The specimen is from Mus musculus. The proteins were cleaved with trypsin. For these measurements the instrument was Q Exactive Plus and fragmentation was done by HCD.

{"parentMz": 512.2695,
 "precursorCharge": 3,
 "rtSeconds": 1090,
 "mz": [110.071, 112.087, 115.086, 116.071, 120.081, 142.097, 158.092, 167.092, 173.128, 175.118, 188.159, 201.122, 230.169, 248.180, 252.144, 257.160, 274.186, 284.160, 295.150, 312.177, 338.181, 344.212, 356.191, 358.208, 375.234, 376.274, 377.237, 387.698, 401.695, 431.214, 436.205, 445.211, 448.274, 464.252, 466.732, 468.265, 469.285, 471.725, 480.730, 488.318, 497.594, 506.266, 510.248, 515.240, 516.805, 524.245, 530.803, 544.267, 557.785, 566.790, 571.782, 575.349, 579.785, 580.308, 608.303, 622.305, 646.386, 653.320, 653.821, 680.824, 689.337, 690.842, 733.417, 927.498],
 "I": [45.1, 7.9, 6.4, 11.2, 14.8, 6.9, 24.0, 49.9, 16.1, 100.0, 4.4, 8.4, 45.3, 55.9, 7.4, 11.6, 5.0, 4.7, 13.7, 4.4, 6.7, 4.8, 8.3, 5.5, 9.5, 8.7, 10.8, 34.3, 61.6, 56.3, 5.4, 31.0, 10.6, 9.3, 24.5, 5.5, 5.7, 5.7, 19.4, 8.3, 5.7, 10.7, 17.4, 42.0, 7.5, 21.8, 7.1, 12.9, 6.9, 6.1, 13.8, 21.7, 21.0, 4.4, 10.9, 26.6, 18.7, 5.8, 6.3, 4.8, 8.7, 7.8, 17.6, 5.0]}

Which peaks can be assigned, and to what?
175.118 (y1 +R); 274.186 (y2 +V); 375.234 (y3 +T); 488.318 (y4 +L); 575.349 (y5 +S); 646.386 (y6 +A); 733.417 (y7 +S); 927.498 (y8 +H(+57.02)); 464.252 (y8++); 544.267 (y9++ +C(+57.02)); 579.785 (y10++ +A); 377.237 (b1 +(+229.16)-F); 448.274 (b2 +A); 608.303 (b3 +C(+57.02)); 401.695 (b4++ +H(+57.02)); 445.211 (b5++ +S); 480.730 (b6++ +A); 524.245 (b7++ +S); 158.092 (y1-NH3); 257.160 (y2-NH3); 358.208 (y3-NH3); 436.205 (b5-H2O++); 471.725 (b6-H2O++); 515.240 (b7-H2O++); 571.782 (b8-H2O++); 622.305 (b9-H2O++); 580.308 (a3); 506.266 (parent-H2O+++); 173.128 (internal SL-CO); 201.122 (internal SL); 110.071 (imm. H); 112.087 (imm. R-NH3); 120.081 (imm. F); 230.169 (tag ion)

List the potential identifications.
(+229.16)-FAC(+57.02)H(+57.02)SASLTVR [strong, 90%]

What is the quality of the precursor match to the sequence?
The calculated m/z comes out at 512.2714, for an error of -3.8 ppm.